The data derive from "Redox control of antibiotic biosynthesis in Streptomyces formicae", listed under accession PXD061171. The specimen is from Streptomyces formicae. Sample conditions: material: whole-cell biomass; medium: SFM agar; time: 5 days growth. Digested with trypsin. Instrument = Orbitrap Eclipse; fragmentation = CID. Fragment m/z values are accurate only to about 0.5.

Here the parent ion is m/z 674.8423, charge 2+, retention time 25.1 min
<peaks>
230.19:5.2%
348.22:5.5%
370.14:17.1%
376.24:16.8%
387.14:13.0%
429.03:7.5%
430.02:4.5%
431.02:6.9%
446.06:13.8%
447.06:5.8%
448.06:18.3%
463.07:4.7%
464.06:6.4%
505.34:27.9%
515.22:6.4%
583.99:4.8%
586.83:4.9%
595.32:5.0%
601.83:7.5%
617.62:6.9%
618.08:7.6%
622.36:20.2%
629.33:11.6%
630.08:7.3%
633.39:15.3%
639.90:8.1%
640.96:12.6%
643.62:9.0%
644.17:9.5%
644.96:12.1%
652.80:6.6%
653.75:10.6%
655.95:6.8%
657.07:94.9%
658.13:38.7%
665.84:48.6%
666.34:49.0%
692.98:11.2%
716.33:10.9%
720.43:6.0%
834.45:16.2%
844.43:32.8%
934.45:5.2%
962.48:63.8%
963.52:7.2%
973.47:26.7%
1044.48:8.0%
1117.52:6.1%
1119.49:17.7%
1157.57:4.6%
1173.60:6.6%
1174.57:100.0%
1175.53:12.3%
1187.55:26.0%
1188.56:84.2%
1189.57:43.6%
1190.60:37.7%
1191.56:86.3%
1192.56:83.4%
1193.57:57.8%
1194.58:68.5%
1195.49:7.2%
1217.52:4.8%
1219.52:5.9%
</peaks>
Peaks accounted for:
387.14,y3 +PDR
515.22,y4 +Q
629.33,y5 +N
716.33,y6 +S
844.43,y7 +Q
973.47,y8 +E
376.24,b1 +(tmtpro)-A
505.34,b2 +E
633.39,b3 +Q
720.43,b4 +S
834.45,b5 +N
962.48,b6 +Q
1174.57,b8 +PD
370.14,y3-NH3
1157.57,b8-NH3
348.22,a1
934.45,a6
666.34,precursor-H2O^2+
963.52,b6 13C
1175.53,b8 13C
Rank 1: (tmtpro)-AEQSNQPDR (99%)
Monoisotopic mass: 1347.6703 Da; Error: -0.2 ppm; Taxon: Streptomyces formicae; Observed mass: 1347.670 Da; Residues the ladder does not order: P7-D8